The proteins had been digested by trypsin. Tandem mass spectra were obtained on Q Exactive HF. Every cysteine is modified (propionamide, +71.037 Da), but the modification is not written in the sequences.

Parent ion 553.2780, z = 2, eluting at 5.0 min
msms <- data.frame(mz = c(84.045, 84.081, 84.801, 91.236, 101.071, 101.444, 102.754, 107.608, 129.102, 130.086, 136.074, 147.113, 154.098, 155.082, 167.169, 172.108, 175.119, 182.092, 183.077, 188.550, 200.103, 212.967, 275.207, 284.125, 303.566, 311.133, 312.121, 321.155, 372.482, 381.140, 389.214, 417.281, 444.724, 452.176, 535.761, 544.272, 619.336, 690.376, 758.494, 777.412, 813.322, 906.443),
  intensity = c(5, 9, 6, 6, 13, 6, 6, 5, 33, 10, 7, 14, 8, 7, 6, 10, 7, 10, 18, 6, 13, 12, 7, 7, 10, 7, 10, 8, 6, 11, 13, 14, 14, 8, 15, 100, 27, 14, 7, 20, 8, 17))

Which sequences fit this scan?
* QAESASDAAKK - very strong

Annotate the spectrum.
147.113	y1 +K
275.207	y2 +K
417.281	y4 +AA
619.336	y6 +SD
690.376	y7 +A
777.412	y8 +S
906.443	y9 +E
200.103	b2 +QA
129.102	y1-H2O
130.086	y1-NH3
444.724	y9-H2O^2+
182.092	b2-H2O
183.077	b2-NH3
311.133	b3-H2O
312.121	b3-NH3
101.071	a1
172.108	a2
544.272	precursor-H2O^2+
84.045	immonium E-H2O
84.081	immonium K-NH3

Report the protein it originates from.
B-cell receptor-associated protein (BCAP31, Q5E9F1), residues 139 to 149.